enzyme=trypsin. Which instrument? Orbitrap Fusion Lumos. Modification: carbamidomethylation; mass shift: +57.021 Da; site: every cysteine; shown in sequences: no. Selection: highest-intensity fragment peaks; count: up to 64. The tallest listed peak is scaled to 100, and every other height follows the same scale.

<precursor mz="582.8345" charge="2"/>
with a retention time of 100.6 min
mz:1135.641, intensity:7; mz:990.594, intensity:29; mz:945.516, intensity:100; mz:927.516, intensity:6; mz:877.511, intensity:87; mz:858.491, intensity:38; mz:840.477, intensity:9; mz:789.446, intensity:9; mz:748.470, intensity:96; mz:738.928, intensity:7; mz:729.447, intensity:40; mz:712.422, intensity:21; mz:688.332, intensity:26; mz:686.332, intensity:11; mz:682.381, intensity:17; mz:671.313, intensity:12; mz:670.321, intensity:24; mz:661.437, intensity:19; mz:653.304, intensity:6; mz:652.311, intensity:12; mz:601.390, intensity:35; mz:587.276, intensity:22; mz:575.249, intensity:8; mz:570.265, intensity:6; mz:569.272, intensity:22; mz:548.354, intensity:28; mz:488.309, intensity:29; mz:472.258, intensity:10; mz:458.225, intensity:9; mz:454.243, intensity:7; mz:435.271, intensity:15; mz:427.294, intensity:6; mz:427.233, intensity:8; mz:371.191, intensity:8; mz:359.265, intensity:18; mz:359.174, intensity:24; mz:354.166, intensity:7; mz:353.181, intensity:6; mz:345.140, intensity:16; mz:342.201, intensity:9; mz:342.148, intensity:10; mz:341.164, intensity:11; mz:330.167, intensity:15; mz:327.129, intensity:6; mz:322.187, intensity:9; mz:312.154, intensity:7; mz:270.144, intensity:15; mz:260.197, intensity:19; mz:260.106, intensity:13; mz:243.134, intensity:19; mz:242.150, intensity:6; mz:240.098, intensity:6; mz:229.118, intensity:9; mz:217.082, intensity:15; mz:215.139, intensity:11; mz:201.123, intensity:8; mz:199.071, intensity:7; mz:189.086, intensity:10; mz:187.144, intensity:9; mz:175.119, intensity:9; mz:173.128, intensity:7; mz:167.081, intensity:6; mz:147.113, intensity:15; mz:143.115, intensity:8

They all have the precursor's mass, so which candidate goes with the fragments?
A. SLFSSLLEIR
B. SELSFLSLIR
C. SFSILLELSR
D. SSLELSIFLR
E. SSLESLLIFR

Result: E, SSLESLLIFR. The number of matched b and y ions is 2 for A, 4 for B, 1 for C, 6 for D and 8 for E.

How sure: 99%
Peak annotations: 175.12: y1+, 270.14: b3-H2O+, 312.15: int(SLE-H2O), 322.19: y2+, 330.17: int(SLE), 427.29: int(SLLI), 435.27: y3+, 548.35: y4+, 661.44: y5+, 748.47: y6+, 877.51: y7+, 990.59: y8+
Likely interfering peptide: QMVIDTLSEQIEVLK (3+, m/z 582.65): 147.11: y1+, 260.11: b2+, 260.20: y2+, 359.17: b3+, 359.27: y3+, 472.26: b4+, 488.31: y4+, 601.39: y5+, 688.33: b6+, 729.45: y6+, 858.49: y7+, 945.52: y8+